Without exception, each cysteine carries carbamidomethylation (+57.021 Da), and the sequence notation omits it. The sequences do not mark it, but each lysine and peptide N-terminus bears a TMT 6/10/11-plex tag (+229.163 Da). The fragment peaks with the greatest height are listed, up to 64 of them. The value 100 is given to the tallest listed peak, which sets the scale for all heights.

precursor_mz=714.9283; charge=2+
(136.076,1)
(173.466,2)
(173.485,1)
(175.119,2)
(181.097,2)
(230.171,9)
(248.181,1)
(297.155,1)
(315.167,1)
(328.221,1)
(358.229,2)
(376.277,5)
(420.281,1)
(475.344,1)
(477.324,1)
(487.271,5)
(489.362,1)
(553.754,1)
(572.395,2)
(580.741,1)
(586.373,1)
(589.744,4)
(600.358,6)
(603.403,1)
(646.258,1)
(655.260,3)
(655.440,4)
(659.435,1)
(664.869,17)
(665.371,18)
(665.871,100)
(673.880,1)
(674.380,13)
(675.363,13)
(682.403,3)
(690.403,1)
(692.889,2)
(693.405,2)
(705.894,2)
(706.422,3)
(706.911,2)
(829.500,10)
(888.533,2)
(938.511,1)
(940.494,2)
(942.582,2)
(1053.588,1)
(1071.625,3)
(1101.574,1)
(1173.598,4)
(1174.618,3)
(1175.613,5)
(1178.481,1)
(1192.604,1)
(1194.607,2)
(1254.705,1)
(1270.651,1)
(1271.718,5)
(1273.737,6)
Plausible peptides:
1. QELPENLK [90%]
Modified residues: only the fixed ones; Formula: C58[13C]8H111N13[15N]2O19; Share of listed intensity explained: 16%; Bonds covered: 6 of 7; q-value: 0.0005; Measured neutral mass: 1427.842 Da; Order taken from the database: P4-E5
Annotated peaks:
- y1, 376.28
- y2, 489.36
- y3, 603.40
- y5, 829.50
- y6, 942.58
- y7, 1071.63
- b1, 358.23
- b2, 487.27
- b3, 600.36
- b6, 940.49
- b7, 1053.59
- y3-NH3, 586.37
- intact tag, 230.17

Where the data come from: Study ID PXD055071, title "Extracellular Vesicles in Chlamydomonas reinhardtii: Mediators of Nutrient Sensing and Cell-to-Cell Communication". Species of origin: Chlamydomonas reinhardtii. Recorded for this sample: material: extracellular vesicles from culture medium. The peptides result from digestion with trypsin. Note that the data were acquired on Orbitrap Fusion with HCD fragmentation.